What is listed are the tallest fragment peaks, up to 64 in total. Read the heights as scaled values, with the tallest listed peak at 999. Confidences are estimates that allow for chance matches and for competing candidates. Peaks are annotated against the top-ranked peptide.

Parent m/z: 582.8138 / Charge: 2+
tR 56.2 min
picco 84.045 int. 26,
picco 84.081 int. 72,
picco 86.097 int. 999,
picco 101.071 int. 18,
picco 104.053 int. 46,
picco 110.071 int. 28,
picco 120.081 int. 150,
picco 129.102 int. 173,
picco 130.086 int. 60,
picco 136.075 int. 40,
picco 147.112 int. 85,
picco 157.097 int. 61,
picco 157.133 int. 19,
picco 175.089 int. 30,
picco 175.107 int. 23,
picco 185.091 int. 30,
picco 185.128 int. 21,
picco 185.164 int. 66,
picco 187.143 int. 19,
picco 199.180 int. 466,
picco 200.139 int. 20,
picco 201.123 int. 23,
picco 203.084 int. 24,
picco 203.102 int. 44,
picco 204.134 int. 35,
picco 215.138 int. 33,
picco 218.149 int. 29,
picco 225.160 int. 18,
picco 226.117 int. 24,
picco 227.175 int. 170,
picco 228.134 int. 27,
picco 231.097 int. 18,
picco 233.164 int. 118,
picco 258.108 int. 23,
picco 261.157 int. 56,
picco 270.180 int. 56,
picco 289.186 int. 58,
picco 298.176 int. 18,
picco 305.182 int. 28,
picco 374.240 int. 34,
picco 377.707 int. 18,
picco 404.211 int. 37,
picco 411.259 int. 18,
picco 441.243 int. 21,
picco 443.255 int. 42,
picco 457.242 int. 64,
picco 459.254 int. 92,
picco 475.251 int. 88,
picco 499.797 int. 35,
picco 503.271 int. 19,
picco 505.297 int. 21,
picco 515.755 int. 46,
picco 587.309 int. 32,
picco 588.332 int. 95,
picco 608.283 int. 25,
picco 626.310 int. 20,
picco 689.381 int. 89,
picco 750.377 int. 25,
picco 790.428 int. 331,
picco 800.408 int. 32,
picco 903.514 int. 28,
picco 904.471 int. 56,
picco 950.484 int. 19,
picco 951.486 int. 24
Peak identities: 84.081: K-NH3 immonium, 86.097: L/I immonium, 120.081: F immonium, 129.102: y1-H2O, 130.086: y1-NH3, 147.112: y1, 233.164: a2, 261.157: b2, 374.240: y3, 904.471: b8
Peptide candidates:
#1 IFTDNTVLNK, probable
Molecular formula: C52H85N13O17; Theoretical neutral mass: 1163.6186 Da; Matched intensity: 39%; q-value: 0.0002; Source protein: tRNA endonuclease VMS1 (VMS1, Q04311); Residues: 353-362; Taxon: Saccharomyces cerevisiae; Order not shown by the fragments: I1-F2, T3-V7

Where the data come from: The specimen is from Saccharomyces cerevisiae. Sample details: strain: S288c (ATCC 204508); material: tryptic digest of whole cells with spiked-in protein digests; spike-in mixture: sample 1. For digestion, trypsin was used. Acquisition: HCD on Q Exactive.